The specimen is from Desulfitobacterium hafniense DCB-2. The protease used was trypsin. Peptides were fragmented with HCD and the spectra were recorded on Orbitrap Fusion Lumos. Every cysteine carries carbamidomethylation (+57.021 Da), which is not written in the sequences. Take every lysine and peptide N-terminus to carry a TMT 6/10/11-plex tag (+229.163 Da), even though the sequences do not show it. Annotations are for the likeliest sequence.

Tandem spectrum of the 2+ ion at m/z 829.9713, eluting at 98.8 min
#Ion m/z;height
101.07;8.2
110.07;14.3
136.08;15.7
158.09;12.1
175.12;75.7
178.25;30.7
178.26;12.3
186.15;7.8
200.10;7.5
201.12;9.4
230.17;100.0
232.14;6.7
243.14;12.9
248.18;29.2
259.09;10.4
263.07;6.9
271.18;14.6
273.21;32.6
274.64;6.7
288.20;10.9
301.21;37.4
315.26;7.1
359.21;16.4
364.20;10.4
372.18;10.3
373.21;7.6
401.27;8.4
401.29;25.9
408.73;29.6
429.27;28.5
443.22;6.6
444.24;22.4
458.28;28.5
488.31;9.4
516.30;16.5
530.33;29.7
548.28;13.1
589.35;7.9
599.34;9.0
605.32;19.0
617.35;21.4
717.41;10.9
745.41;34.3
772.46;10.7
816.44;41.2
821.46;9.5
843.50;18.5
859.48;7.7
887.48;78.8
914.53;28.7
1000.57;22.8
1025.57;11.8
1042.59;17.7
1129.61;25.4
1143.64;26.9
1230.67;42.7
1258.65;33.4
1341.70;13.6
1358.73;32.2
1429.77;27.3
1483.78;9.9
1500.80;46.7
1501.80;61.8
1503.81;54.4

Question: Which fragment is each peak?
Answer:
y(1): 175.12
y(2): 288.20
y(3): 401.29
y(4): 530.33
y(6): 772.46
y(7): 843.50
y(8): 914.53
y(9): 1042.59
y(10): 1143.64
y(11): 1230.67
y(12): 1358.73
b(1): 301.21
b(2): 429.27
b(3): 516.30
b(4): 617.35
b(5): 745.41
b(6): 816.44
b(7): 887.48
b(8): 1000.57
b(9): 1129.61
b(10): 1258.65
y(1)-NH3: 158.09
y(2)-NH3: 271.18
y(9)-NH3: 1025.57
y(12)-NH3: 1341.70
b(4)-H2O: 599.34
a(1): 273.21
a(2): 401.27
a(3): 488.31
a(4): 589.35
a(5): 717.41
a(7): 859.48
p-NH3++: 821.46
internal-QA: 200.10
internal-IE: 243.14
internal-EE: 259.09
internal-IEE: 372.18
internal-AIEE: 443.22
imm(Q): 101.07
tag ion: 230.17

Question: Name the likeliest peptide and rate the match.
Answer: AQSTQAAIEEILR
Estimated probability: 99%

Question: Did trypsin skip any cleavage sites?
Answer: None were missed.

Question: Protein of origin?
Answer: Diguanylate cyclase and metal dependent phosphohydrolase (Dhaf_4565, B8FWR8), residues 803 to 815.

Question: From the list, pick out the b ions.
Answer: b1, b2, b3, b4, b5, b6, b7, b8, b9 and b10.

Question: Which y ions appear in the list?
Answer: y1, y2, y3, y4, y6, y7, y8, y9, y10, y11 and y12.